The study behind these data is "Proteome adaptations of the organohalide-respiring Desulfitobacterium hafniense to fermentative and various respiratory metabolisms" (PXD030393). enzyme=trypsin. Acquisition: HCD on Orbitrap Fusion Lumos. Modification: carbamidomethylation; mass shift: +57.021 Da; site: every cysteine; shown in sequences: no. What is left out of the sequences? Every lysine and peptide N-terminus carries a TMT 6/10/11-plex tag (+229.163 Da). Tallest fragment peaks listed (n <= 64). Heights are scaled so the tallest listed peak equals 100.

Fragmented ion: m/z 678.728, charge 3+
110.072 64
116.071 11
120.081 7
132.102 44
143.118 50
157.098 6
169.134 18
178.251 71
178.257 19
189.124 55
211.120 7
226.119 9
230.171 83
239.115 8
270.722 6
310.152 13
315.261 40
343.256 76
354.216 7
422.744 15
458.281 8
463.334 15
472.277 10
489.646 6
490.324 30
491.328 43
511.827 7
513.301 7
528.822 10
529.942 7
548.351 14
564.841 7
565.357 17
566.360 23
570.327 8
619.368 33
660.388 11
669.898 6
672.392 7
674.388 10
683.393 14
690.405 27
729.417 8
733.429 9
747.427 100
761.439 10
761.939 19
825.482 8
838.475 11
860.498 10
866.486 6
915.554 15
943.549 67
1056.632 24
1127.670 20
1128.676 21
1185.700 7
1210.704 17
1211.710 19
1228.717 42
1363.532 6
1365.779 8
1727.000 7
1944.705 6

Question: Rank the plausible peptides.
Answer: IFEAGPVIATHVGPGAVGL
Confidence in the match: 99%
Could also be: n/a

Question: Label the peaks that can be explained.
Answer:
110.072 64 immonium H
116.071 11 unassigned
120.081 7 immonium F
132.102 44 y1
143.118 50 unassigned
157.098 6 VG internal
169.134 18 unassigned
178.251 71 unassigned
178.257 19 unassigned
189.124 55 y2
211.120 7 TH-CO internal
226.119 9 AGP internal
230.171 83 whole tag
239.115 8 TH internal
270.722 6 unassigned
310.152 13 ATH internal
315.261 40 a1
343.256 76 b1
354.216 7 unassigned
422.744 15 unassigned
458.281 8 unassigned
463.334 15 unassigned
472.277 10 unassigned
489.646 6 unassigned
490.324 30 b2
491.328 43 unassigned
511.827 7 unassigned
513.301 7 y6
528.822 10 unassigned
529.942 7 unassigned
548.351 14 unassigned
564.841 7 unassigned
565.357 17 unassigned
566.360 23 unassigned
570.327 8 y7
619.368 33 b3
660.388 11 unassigned
669.898 6 unassigned
672.392 7 b4-H2O
674.388 10 b11-H2O 2+
683.393 14 b11 2+
690.405 27 b4
729.417 8 b5-H2O
733.429 9 unassigned
747.427 100 b5
761.439 10 b13 2+
761.939 19 unassigned
825.482 8 unassigned
838.475 11 b15 2+
860.498 10 unassigned
866.486 6 unassigned
915.554 15 a7
943.549 67 b7
1056.632 24 b8
1127.670 20 b9
1128.676 21 b9 13C
1185.700 7 unassigned
1210.704 17 b10-H2O
1211.710 19 b10-H2O 13C
1228.717 42 b10
1363.532 6 unassigned
1365.779 8 b11
1727.000 7 unassigned
1944.705 6 unassigned

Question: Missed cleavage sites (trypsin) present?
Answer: It has none.

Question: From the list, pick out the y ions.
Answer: y1, y2, y6 and y7.